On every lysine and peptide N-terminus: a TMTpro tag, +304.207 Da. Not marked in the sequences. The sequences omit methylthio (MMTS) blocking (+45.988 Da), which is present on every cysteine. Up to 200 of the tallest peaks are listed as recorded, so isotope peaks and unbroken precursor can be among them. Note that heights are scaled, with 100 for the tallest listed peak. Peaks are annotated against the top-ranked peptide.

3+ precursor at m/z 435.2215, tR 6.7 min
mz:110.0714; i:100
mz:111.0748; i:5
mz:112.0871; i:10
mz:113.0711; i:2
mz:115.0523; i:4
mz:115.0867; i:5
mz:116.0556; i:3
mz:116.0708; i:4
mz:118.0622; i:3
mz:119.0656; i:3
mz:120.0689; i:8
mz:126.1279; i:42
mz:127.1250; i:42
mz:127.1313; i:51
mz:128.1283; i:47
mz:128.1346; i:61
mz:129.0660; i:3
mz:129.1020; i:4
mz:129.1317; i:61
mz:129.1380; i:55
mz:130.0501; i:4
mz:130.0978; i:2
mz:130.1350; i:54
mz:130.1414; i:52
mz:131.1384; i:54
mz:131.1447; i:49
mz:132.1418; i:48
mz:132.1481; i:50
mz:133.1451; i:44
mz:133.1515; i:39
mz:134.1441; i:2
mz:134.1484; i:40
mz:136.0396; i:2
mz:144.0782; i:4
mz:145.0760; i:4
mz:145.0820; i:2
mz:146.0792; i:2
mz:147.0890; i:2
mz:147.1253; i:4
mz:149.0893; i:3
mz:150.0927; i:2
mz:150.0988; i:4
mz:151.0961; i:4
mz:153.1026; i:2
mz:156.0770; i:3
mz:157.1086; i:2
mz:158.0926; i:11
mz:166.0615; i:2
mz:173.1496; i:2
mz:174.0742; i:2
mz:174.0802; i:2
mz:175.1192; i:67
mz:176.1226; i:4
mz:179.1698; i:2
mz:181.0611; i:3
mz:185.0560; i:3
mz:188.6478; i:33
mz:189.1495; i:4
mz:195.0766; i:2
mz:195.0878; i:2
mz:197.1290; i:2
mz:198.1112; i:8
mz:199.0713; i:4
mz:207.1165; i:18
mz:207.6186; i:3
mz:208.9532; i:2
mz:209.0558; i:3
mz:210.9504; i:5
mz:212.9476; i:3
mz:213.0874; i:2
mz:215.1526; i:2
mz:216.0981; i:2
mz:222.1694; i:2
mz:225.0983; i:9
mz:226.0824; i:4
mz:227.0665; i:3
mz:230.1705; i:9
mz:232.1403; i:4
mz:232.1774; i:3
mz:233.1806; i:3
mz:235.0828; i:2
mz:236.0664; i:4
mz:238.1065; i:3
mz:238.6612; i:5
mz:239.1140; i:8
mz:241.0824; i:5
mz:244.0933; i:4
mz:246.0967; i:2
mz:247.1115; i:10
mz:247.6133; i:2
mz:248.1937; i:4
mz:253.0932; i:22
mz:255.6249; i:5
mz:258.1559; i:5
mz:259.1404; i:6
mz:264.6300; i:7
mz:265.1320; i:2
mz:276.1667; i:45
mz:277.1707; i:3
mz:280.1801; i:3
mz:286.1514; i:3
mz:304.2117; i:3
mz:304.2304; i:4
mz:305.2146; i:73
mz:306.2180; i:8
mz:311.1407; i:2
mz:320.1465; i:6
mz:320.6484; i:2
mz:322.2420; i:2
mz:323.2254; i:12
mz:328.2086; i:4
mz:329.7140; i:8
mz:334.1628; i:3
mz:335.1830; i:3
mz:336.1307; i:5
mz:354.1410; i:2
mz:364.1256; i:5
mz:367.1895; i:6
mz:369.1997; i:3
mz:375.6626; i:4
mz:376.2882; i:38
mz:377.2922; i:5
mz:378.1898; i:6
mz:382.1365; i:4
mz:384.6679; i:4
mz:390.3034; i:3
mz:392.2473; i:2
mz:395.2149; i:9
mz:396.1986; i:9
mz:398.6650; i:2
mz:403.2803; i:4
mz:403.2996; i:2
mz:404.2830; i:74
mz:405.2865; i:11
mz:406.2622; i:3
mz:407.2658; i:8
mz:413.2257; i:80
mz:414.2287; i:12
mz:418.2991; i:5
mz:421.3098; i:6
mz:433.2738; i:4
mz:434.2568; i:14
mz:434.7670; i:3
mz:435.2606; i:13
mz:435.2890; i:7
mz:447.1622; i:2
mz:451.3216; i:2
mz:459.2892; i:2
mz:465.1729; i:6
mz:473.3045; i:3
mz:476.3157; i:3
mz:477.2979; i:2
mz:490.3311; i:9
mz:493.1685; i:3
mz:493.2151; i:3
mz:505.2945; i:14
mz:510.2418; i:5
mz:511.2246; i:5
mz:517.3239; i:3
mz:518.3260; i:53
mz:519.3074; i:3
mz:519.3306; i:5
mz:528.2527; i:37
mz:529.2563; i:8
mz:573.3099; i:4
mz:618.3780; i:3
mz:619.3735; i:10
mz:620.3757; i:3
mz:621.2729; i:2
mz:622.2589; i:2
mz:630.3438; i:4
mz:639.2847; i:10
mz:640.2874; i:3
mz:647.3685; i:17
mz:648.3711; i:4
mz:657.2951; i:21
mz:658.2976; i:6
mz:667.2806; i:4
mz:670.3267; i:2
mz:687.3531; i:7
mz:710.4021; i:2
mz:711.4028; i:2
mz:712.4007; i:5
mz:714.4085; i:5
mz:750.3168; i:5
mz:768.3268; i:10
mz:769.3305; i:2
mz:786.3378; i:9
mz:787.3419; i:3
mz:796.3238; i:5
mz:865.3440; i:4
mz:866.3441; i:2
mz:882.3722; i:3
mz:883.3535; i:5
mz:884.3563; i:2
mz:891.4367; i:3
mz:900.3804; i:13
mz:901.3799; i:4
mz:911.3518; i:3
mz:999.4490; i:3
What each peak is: y1+ (175.1192); y2+ (276.1667); y3+ (413.2257); y3++ (207.1165); y4+ (528.2527); y4++ (264.6300); y5+ (657.2951); y6+ (786.3378); y7+ (900.3804); b1+ (404.2830); b2+ (518.3260); b3+ (647.3685); b5+ (891.4367); y1-H2O+ (157.1086); y1-NH3+ (158.0926); y2-H2O+ (258.1559); y2-NH3+ (259.1404); y3-H2O+ (395.2149); y3-NH3+ (396.1986); y3-H2O++ (198.1112); y4-H2O+ (510.2418); y4-NH3+ (511.2246); y4-H2O++ (255.6249); y5-H2O+ (639.2847); y5-H2O++ (320.1465); y6-H2O+ (768.3268); y6-H2O++ (384.6679); y7-H2O+ (882.3722); y7-NH3+ (883.3535); b3-NH3+ (630.3438); a1+ (376.2882); a2+ (490.3311); a3+ (619.3735); int. NE-CO (216.0981); int. DH-CO (225.0983); int. NE-H2O (226.0824); int. HT (239.1140); int. NE (244.0933); int. DH (253.0932); int. DHT-H2O (336.1307); int. DHT (354.1410); int. EDH-H2O (364.1256); int. EDH (382.1365); H immonium (110.0714); R-NH3 immonium (112.0871); tag ion (305.2146); reporter (126.1279); reporter (127.1250); reporter (127.1313); reporter (128.1283); reporter (128.1346); reporter (129.1317); reporter (129.1380); reporter (130.1350); reporter (130.1414); reporter (131.1384); reporter (131.1447); reporter (132.1418); reporter (132.1481); reporter (133.1451); reporter (133.1515); reporter (134.1441); reporter (134.1484); H immonium isotope (111.0748); y1+ isotope (176.1226); y3++ isotope (207.6186); y4++ isotope (265.1320); y2+ isotope (277.1707); tag ion isotope (306.2180); y5-H2O++ isotope (320.6484); a1+ isotope (377.2922); b1+ isotope (405.2865); y3+ isotope (414.2287); b2+ isotope (519.3306); y4+ isotope (529.2563); a3+ isotope (620.3757); y5-H2O+ isotope (640.2874); b3+ isotope (648.3711); y5+ isotope (658.2976); y6-H2O+ isotope (769.3305); y6+ isotope (787.3419); y7-NH3+ isotope (884.3563); y7+ isotope (901.3799)
Assignment: VNEEDHTR
Match confidence: 99%
Could also be: none
Modified residues: only the fixed ones | Bonds covered: 7 of 7 | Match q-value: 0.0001 | Protein match: Creatine kinase U-type, mitochondrial (CKMT1A, P12532) | Species: Homo sapiens | Peptide ends: one end was not made by the enzyme | Stretches of unproven order: none

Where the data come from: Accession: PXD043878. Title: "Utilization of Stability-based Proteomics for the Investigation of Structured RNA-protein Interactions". The biological material was derived from Homo sapiens. Sample conditions: strain: LNCaP; material: nuclear lysate. The protein sample was treated with trypsin for digestion. Measured on Orbitrap Exploris 480 (HCD).